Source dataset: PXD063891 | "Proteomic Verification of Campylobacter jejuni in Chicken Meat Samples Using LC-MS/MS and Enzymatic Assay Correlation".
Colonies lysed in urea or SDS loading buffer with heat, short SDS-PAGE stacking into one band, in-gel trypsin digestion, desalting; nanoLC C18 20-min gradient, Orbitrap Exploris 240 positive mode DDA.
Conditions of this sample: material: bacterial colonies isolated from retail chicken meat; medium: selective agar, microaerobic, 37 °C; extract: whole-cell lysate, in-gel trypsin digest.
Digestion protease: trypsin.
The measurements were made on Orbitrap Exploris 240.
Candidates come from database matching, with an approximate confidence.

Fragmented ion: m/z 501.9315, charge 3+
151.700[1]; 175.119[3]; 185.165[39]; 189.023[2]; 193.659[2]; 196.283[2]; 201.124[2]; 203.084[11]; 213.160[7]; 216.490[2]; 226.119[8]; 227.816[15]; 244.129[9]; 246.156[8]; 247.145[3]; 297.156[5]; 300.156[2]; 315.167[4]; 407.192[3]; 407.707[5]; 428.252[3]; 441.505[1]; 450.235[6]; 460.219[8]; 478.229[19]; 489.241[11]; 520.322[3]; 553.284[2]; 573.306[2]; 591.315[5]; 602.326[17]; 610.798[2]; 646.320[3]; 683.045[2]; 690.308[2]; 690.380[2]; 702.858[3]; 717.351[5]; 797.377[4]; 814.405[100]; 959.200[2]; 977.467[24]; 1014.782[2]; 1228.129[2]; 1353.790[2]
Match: VLADKYPDLNEAR [very strong]
Intensity explained: 76% | Bond coverage: 11 of 12 | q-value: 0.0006
Ions assigned:
175.119 y1
185.165 a2
213.160 b2
244.129 int. DK
246.156 y2
300.156 int. LAD
315.167 int. ADK
407.192 int. DKY
407.707 y7++
428.252 int. LADK
478.229 int. ADKY
489.241 y4
553.284 y9++
602.326 y5
610.798 y10++
646.320 y11++
690.380 b6
702.858 y12++
717.351 y6
797.377 y7-NH3
814.405 y7
977.467 y8